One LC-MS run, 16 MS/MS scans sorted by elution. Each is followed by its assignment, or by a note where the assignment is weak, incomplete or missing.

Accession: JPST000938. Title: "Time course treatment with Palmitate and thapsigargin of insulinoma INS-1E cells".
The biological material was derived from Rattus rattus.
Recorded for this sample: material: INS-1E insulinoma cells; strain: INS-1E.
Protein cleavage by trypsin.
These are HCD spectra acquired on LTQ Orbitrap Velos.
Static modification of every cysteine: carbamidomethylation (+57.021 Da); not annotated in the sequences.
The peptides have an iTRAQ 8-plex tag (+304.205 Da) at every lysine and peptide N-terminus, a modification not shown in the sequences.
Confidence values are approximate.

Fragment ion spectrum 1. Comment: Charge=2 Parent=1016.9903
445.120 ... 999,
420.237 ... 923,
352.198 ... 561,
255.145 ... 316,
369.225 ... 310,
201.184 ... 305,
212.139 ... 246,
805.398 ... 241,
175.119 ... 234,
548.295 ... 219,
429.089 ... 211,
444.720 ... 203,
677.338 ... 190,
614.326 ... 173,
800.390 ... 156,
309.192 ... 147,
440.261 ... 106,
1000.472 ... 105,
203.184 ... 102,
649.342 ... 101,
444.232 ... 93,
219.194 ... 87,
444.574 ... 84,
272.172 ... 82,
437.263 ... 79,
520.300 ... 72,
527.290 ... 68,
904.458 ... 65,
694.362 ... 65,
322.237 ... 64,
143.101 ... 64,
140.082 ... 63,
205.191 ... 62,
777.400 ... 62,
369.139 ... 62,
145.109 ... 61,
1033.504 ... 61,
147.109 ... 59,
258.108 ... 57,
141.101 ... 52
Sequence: DQEQVEAEGESSAPPR
Probability correct: 0.99
Fragment matches: 175.119: y1, 272.172: y2, 369.225: y3, 440.261: y4, 527.290: y5, 614.326: y6, 800.390: y8, 1000.472: y10, 420.237: b1, 548.295: b2, 677.338: b3, 805.398: b4, 904.458: b5, 1033.504: b6, 255.145: y2-17, 352.198: y3-17, 520.300: a2, 649.342: a3, 777.400: a4, 258.108: int QE

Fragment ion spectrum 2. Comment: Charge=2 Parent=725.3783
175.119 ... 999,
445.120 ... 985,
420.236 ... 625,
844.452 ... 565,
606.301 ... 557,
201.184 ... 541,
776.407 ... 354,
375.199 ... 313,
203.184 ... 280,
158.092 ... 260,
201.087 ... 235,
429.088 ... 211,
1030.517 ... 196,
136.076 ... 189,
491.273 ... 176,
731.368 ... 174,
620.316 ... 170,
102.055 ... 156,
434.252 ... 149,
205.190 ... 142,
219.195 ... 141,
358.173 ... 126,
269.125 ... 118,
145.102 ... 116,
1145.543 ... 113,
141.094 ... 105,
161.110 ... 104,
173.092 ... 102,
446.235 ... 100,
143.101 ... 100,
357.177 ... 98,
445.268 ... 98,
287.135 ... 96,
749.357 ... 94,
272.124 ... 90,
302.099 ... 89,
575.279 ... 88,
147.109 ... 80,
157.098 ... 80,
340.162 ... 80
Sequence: DADIGVAEAER
Probability correct: 0.99
Fragment matches: 175.119: y1, 375.199: y3, 575.279: y5, 731.368: y7, 844.452: y8, 1030.517: y10, 420.236: b1, 491.273: b2, 606.301: b3, 776.407: b5, 158.092: y1-17, 287.135: y2-17, 358.173: y3-17, 157.098: int GV, 173.092: int AE-28, 201.087: int AE, 272.124: int AEA, 357.177: int ADIG, 102.055: immonium E

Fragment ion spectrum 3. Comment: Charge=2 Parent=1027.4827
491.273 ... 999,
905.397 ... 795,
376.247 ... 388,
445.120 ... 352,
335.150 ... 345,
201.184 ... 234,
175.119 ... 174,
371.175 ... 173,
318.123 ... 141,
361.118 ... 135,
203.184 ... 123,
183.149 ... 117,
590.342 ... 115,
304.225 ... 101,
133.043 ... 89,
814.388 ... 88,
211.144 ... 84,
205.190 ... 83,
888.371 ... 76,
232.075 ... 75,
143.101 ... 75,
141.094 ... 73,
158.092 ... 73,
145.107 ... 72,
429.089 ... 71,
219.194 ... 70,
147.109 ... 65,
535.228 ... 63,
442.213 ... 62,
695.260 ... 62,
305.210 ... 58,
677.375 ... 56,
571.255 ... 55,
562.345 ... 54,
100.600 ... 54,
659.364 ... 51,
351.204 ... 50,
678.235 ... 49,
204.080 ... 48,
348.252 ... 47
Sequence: ADVSQQTDPLCAECR
Probability correct: 0.99
Fragment matches: 175.119: y1, 335.150: y2, 535.228: y4, 695.260: y5, 905.397: y7, 376.247: b1, 491.273: b2, 590.342: b3, 677.375: b4, 158.092: y1-17, 318.123: y2-17, 678.235: y5-17, 888.371: y7-17, 659.364: b4-18, 348.252: a1, 562.345: a3, 183.149: int PL-28, 204.080: int CA-28, 211.144: int PL, 232.075: int CA, 361.118: int CAE, 371.175: int PLC, 442.213: int PLCA, 571.255: int PLCAE, 133.043: immonium C(cam), 305.210: tag ion

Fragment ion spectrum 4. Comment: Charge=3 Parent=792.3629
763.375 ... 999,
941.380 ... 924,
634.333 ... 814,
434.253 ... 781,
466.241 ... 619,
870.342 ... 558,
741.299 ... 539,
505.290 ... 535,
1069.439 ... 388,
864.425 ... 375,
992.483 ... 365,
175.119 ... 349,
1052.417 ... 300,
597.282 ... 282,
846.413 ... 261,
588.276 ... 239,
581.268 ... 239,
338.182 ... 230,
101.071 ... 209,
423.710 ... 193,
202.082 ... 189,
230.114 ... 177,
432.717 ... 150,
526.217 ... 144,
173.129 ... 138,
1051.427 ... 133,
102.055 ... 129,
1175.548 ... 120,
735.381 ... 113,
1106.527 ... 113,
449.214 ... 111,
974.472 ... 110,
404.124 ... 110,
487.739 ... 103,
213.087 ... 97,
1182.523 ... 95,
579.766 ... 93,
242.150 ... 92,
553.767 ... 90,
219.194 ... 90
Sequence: EAEETQNSLQAECDQYR
Probability correct: 0.99
Fragment matches: 175.119: y1, 338.182: y2, 466.241: y3, 581.268: y4, 741.299: y5, 870.342: y6, 941.380: y7, 1069.439: y8, 1182.523: y9, 434.253: b1, 505.290: b2, 634.333: b3, 763.375: b4, 864.425: b5, 992.483: b6, 1106.527: b7, 449.214: y3-17, 1051.427: y8-18, 1052.417: y8-17, 526.217: y8-18(2+), 846.413: b5-18, 974.472: b6-18, 1175.548: b8-18, 735.381: a4, 202.082: int NS, 230.114: int TQ, 242.150: int LQ, 404.124: int CDQ, 101.071: immonium Q, 102.055: immonium E

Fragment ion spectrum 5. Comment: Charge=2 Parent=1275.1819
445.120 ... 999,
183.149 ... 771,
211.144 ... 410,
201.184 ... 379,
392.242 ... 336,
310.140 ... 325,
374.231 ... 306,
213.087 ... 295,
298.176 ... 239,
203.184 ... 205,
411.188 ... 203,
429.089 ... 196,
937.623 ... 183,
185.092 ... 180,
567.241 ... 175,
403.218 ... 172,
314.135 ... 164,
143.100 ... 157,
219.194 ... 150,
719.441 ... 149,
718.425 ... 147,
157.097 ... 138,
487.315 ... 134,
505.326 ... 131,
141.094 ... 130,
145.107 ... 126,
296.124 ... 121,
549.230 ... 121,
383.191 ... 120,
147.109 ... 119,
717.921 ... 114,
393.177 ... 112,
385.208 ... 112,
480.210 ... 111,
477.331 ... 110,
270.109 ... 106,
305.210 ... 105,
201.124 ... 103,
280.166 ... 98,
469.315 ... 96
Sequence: SLKLGPDDQPPDTSSPLSS
Probability correct: 0.60
Other candidates: SIHSEHSARSLRSTHSLPSR (confidence 0.10)
The fragments do not clearly separate these candidates.
Fragment matches (best match): 403.218: y4, 392.242: b1, 505.326: b2, 937.623: b3, 385.208: y4-18, 487.315: b2-18, 477.331: a2, 305.210: tag ion

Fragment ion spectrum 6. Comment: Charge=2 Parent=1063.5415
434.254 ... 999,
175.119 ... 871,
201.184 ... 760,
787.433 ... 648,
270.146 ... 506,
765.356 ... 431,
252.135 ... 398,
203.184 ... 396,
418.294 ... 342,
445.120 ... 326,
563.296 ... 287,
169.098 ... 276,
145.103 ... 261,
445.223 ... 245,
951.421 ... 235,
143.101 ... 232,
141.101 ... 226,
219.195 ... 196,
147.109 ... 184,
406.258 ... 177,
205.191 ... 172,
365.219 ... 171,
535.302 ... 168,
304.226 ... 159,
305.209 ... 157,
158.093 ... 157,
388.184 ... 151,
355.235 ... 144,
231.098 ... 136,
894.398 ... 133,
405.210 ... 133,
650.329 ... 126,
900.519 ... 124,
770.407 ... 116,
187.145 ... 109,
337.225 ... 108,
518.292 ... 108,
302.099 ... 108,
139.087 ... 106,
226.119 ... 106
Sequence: EESDEGFQIPATITER
Probability correct: 0.90
Fragment matches: 175.119: y1, 405.210: y3, 518.292: y4, 787.433: y7, 900.519: y8, 434.254: b1, 563.296: b2, 650.329: b3, 765.356: b4, 894.398: b5, 951.421: b6, 158.093: y1-17, 388.184: y3-17, 770.407: y7-17, 406.258: a1, 535.302: a2, 141.101: int PA-28, 169.098: int PA, 231.098: int TE, 252.135: int PAT-18, 270.146: int PAT, 302.099: int DEG, 445.223: int TITE, 305.209: tag ion

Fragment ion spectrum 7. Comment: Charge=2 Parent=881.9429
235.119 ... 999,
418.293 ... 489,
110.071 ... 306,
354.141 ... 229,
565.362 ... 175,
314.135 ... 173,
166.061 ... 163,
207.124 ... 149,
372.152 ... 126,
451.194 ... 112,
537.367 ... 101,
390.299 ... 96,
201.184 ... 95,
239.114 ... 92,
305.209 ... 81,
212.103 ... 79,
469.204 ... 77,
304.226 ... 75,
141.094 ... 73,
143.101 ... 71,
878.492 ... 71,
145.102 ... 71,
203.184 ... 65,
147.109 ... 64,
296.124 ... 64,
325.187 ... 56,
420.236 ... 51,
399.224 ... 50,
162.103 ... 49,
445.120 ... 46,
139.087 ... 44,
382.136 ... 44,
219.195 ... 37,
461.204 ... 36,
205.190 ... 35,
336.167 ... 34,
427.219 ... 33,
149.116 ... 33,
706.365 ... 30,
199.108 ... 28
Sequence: LFPTDITSDPHTD
Probability correct: 0.90
Fragment matches: 372.152: y3, 469.204: y4, 418.293: b1, 565.362: b2, 878.492: b5, 354.141: y3-18, 451.194: y4-18, 390.299: a1, 537.367: a2, 296.124: int PTD-18, 314.135: int PTD, 336.167: int PHT, 427.219: int PTDI, 461.204: int FPTD, 110.071: immonium H, 305.209: tag ion

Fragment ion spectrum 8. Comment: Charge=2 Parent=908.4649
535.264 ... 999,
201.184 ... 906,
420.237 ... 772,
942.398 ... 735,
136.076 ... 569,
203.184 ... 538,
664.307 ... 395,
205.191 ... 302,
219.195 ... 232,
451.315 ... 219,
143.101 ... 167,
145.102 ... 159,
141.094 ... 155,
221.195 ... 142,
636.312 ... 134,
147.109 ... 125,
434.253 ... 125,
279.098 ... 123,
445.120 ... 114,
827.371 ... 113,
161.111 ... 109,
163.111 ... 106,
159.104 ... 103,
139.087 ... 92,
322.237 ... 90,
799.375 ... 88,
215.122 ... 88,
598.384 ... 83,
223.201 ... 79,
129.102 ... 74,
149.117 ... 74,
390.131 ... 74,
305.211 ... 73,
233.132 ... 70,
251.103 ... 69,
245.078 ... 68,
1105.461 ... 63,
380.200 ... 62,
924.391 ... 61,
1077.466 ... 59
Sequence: DDEYDYLFK
Probability correct: 0.99
Fragment matches: 451.315: y1, 598.384: y2, 420.237: b1, 535.264: b2, 664.307: b3, 827.371: b4, 942.398: b5, 1105.461: b6, 924.391: b5-18, 636.312: a3, 799.375: a4, 1077.466: a6, 245.078: int DE, 251.103: int YD-28, 279.098: int YD, 136.076: immonium Y, 305.211: tag ion

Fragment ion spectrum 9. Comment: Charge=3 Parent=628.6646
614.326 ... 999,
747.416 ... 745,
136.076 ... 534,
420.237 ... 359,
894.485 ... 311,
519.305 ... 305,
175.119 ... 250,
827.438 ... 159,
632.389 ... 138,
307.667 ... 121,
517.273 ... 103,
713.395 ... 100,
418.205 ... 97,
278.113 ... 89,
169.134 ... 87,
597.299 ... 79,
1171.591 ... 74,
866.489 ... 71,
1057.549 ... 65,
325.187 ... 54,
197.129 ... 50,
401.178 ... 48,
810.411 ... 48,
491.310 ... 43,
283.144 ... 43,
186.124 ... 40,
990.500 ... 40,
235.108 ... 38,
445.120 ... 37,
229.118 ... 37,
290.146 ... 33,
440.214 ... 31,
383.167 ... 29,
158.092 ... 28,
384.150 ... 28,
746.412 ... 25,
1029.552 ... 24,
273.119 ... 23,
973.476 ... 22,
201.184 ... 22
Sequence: DVLDFYNVPVQDR
Probability correct: 0.99
Fragment matches: 175.119: y1, 290.146: y2, 418.205: y3, 517.273: y4, 614.326: y5, 307.667: y5(2+), 713.395: y6, 827.438: y7, 990.500: y8, 420.237: b1, 519.305: b2, 632.389: b3, 747.416: b4, 894.485: b5, 1057.549: b6, 1171.591: b7, 158.092: y1-17, 273.119: y2-17, 401.178: y3-17, 597.299: y5-17, 810.411: y7-17, 973.476: y8-17, 491.310: a2, 866.489: a5, 1029.552: a6, 169.134: int VP-28, 197.129: int VP, 229.118: int LD, 278.113: int YN, 325.187: int PVQ, 440.214: int PVQD, 136.076: immonium Y

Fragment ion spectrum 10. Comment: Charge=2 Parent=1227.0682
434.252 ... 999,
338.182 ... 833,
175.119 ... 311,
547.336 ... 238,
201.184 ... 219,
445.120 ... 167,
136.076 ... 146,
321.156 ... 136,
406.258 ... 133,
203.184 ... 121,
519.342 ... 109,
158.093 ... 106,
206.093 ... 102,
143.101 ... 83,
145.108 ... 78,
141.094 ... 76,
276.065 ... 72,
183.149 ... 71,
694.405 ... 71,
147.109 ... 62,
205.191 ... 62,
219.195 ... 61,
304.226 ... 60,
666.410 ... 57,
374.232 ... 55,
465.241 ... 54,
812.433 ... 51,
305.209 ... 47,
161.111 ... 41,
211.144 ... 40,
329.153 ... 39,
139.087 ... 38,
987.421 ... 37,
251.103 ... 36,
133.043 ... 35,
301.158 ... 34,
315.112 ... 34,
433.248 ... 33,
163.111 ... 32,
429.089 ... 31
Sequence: ELFTDCGPLESSSLCDYR
Probability correct: 0.90
Fragment matches: 175.119: y1, 338.182: y2, 987.421: y8, 434.252: b1, 547.336: b2, 694.405: b3, 158.093: y1-17, 321.156: y2-17, 406.258: a1, 519.342: a2, 666.410: a3, 183.149: int PL-28, 211.144: int PL, 276.065: int DC, 315.112: int CGP, 133.043: immonium C(cam), 136.076: immonium Y, 305.209: tag ion

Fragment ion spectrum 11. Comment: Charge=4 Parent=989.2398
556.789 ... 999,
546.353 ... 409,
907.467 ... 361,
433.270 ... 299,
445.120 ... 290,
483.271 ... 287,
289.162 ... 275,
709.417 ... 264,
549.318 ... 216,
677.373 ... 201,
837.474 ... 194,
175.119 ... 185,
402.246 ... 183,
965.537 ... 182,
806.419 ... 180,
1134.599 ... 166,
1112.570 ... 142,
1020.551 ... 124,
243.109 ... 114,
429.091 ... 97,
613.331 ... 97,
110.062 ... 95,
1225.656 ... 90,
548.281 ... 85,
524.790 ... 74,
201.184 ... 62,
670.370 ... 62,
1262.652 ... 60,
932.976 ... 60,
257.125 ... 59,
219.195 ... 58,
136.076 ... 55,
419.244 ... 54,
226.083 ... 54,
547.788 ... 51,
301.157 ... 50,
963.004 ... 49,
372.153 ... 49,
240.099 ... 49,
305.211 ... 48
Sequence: QIYQQM[+15.9949]LLEGGVNQEDGPDQQQNLTEQFLNR
Probability correct: 0.99
Fragment matches: 175.119: y1, 289.162: y2, 402.246: y3, 549.318: y4, 677.373: y5, 806.419: y6, 907.467: y7, 1020.551: y8, 1134.599: y9, 1262.652: y10, 433.270: b1, 546.353: b2, 709.417: b3, 837.474: b4, 965.537: b5, 1112.570: b6, 1225.656: b7, 243.109: int NQ, 257.125: int QQ, 372.153: int NQE, 136.076: immonium Y, 305.211: tag ion

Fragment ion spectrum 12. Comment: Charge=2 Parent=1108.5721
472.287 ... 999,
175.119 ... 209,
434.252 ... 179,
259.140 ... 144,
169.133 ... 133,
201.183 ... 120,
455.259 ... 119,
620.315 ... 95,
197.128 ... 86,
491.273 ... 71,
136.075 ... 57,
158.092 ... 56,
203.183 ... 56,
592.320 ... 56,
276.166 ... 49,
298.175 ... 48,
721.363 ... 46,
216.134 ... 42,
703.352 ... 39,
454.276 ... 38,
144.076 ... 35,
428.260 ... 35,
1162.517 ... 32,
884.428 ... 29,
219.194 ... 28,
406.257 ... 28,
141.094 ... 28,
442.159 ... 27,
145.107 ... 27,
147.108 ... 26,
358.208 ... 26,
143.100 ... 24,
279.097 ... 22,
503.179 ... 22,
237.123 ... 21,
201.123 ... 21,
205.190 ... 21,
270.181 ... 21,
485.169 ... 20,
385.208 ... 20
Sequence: EGETYYDVVAVVDPVTR
Probability correct: 0.99
Fragment matches: 175.119: y1, 276.166: y2, 472.287: y4, 434.252: b1, 491.273: b2, 620.315: b3, 721.363: b4, 884.428: b5, 1162.517: b7, 158.092: y1-17, 259.140: y2-17, 358.208: y3-17, 454.276: y4-18, 455.259: y4-17, 703.352: b4-18, 406.257: a1, 592.320: a3, 169.133: int PV-28, 197.128: int PV, 201.123: int VT, 270.181: int VVA, 279.097: int YD, 298.175: int PVT, 385.208: int DVVA, 442.159: int YYD, 136.075: immonium Y

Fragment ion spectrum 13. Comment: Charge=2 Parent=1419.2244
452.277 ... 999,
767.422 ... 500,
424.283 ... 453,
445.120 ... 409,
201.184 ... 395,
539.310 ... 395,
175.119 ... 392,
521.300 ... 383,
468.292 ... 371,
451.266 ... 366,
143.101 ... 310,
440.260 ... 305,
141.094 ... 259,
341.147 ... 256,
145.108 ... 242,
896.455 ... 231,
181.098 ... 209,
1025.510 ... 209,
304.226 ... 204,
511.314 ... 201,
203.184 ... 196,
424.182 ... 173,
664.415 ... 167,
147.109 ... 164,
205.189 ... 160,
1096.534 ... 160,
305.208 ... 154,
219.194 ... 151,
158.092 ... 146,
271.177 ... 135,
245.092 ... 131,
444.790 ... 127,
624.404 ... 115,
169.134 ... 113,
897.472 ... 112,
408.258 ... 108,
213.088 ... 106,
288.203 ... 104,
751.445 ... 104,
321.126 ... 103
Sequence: FSLDEEAILPDQTVCSPVPM[+15.9949]LR
Probability correct: 0.90
Fragment matches: 175.119: y1, 288.203: y2, 452.277: b1, 539.310: b2, 767.422: b4, 896.455: b5, 1025.510: b6, 1096.534: b7, 158.092: y1-17, 271.177: y2-17, 468.292: y4-64, 664.415: y6-64, 751.445: y7-64, 521.300: b2-18, 424.283: a1, 511.314: a2, 624.404: a3, 213.088: int PD, 245.092: int PM[+15.9949], 341.147: int PDQ, 305.208: tag ion, 897.472: b5 13C

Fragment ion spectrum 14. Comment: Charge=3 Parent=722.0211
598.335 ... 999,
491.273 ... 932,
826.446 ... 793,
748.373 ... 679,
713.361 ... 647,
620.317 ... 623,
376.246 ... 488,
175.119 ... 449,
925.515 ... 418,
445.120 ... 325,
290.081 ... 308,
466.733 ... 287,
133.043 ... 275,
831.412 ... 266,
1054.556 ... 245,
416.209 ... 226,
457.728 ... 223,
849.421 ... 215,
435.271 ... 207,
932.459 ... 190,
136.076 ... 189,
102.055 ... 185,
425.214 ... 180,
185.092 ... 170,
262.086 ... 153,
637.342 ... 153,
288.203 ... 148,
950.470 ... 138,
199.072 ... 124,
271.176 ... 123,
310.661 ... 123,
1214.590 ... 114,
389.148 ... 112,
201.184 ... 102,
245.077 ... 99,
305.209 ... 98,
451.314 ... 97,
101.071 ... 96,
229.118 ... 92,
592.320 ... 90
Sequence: ADEQTTCEVLDYFLR
Probability correct: 0.99
Fragment matches: 175.119: y1, 288.203: y2, 435.271: y3, 598.335: y4, 713.361: y5, 826.446: y6, 925.515: y7, 1054.556: y8, 1214.590: y9, 376.246: b1, 491.273: b2, 620.317: b3, 748.373: b4, 849.421: b5, 950.470: b6, 271.176: y2-17, 831.412: b5-18, 932.459: b6-18, 592.320: a3, 229.118: int EV, 245.077: int DE, 262.086: int TC, 290.081: int CE, 389.148: int CEV, 101.071: immonium Q, 102.055: immonium E, 133.043: immonium C(cam), 136.076: immonium Y, 305.209: tag ion

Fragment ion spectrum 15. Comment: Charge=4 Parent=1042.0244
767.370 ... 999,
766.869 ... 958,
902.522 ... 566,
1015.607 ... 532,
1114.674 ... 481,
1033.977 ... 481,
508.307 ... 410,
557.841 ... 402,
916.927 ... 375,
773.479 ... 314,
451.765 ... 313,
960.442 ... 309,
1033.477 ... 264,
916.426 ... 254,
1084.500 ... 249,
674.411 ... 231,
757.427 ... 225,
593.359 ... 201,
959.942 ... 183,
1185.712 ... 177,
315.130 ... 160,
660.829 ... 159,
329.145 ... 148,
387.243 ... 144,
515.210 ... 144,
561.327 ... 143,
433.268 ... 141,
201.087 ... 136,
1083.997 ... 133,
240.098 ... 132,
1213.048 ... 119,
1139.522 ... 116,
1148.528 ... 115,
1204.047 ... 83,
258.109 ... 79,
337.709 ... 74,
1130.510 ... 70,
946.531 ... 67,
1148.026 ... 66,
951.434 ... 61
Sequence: QQLVELVAEQADLEQTFSPSDPDCVDRLLQCTR
Probability correct: 0.90
Fragment matches: 946.531: y7, 660.829: y10(2+), 766.869: y12(2+), 916.426: y15(2+), 959.942: y16(2+), 1033.477: y17(2+), 1083.997: y18(2+), 1148.026: y19(2+), 433.268: b1, 561.327: b2, 674.411: b3, 773.479: b4, 902.522: b5, 1015.607: b6, 1114.674: b7, 1185.712: b8, 951.434: y16-17(2+), 1139.522: y19-17(2+), 1204.047: y20-17(2+), 201.087: int AE, 240.098: int EQ-18, 258.109: int EQ, 315.130: int QAD, 329.145: int AEQ, 767.370: y12(2+) 13C, 916.927: y15(2+) 13C, 960.442: y16(2+) 13C, 1033.977: y17(2+) 13C, 1084.500: y18(2+) 13C, 1148.528: y19(2+) 13C

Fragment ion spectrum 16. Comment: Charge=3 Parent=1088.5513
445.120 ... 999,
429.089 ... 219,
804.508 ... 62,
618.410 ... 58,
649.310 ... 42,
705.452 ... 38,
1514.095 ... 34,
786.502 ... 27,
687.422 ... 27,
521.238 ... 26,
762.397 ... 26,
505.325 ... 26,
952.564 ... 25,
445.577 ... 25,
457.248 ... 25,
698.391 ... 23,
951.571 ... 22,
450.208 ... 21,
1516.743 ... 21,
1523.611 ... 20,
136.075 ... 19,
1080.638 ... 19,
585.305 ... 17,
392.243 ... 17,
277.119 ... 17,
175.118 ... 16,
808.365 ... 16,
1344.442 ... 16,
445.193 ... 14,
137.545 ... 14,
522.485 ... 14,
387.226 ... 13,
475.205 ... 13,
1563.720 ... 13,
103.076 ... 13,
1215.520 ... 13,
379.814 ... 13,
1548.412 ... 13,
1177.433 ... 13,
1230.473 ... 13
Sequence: SLLSVFEEDAGTLTDYTNQLLQAM[+15.9949]QR
Probability correct: 0.90
Fragment matches: 175.118: y1, 450.208: y3, 521.238: y4, 649.310: y5, 762.397: y6, 392.243: b1, 505.325: b2, 618.410: b3, 705.452: b4, 804.508: b5, 951.571: b6, 1080.638: b7, 457.248: y4-64, 585.305: y5-64, 698.391: y6-64, 687.422: b4-18, 786.502: b5-18, 136.075: immonium Y, 952.564: b6 13C